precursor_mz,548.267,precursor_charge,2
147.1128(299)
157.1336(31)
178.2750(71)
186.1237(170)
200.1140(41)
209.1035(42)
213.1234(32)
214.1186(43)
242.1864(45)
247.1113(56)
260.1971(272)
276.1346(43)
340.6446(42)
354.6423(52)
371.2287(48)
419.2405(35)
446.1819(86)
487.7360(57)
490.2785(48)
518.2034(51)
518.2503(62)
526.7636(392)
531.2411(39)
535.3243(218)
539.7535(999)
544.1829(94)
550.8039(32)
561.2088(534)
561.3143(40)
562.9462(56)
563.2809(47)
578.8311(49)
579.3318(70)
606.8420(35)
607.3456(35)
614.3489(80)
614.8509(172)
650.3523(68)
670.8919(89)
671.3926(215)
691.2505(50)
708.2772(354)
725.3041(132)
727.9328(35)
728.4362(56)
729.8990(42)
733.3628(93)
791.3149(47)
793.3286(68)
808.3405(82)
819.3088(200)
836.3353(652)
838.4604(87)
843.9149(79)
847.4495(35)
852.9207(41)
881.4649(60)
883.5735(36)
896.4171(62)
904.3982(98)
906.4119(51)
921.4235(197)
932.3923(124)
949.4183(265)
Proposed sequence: [+43.0058]-RMDDFQLK
Confidence: fairly high
Elemental formula: C46H74N14O15S; Monoisotopic mass: 1094.5179 Da; Matched intensity: 61%; Cleavages seen: 6 of 7; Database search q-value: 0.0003; Residues whose order the peaks leave open: M2-D3
Peak annotations: y1+ = 147.1128, b1+ = 200.1140, y2-H2O+ = 242.1864, y2+ = 260.1971, FQ internal = 276.1346, b5++ = 354.6423, y3-NH3+ = 371.2287, b3+ = 446.1819, y4+ = 535.3243, precursor-NH3++ = 539.7535, b4-NH3+ = 544.1829, b4+ = 561.2088, y5+ = 650.3523, b5-NH3+ = 691.2505, b5+ = 708.2772, a6+ = 808.3405, b6-NH3+ = 819.3088, b6+ = 836.3353, y7+ = 896.4171, a7+ = 921.4235, b7-NH3+ = 932.3923, b7+ = 949.4183

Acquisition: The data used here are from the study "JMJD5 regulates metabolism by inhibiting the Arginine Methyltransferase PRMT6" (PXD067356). The study's record names Homo sapiens and Mus musculus. PAC digest on HILIC beads (KingFisher) with trypsin; nanoLC on 25 cm Aurora C18 column, 70 min gradient; Orbitrap Fusion Lumos, DIA mode (45 windows). The sample: genotype: JMJD5 catalytically dead mutant. Proteins were subjected to digestion with trypsin. These are HCD spectra acquired on Orbitrap Fusion Lumos.